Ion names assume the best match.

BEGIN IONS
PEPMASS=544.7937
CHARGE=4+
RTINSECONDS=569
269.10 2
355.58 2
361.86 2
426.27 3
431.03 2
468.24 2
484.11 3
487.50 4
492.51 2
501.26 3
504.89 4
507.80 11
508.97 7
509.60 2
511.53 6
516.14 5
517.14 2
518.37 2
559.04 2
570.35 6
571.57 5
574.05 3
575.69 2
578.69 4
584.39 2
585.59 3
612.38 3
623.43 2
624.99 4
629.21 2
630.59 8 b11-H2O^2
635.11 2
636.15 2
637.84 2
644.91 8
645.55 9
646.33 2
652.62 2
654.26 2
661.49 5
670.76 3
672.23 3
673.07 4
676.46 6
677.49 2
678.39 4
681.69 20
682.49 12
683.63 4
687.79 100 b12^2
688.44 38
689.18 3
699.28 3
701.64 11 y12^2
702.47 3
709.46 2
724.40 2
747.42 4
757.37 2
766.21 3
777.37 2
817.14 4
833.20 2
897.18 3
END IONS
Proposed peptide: KTITTTEIM(+15.99)NKPEETAKPK
Confidence: almost certain, 99%
Chemical formula: C93H162N24O33S; Precursor error: +0.0 ppm; Share of listed intensity explained: 31%; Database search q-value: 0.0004; Protein: Proteoglycan 4 (PRG4, Q92954); Location: 990-1008; Protein's organism: Homo sapiens; Measured neutral mass: 2175.146 Da; Residues whose order the peaks leave open: K1-E7, I8-P12, E13-K19

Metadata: The sample material stems from Homo sapiens. Experimental condition: material: blood plasma, immunodepleted of 14 abundant proteins. Enzymatic digestion was performed using trypsin. Note that the data were acquired on LTQ Orbitrap Elite with CID fragmentation. Expect fragment mass errors of up to 0.5 m/z.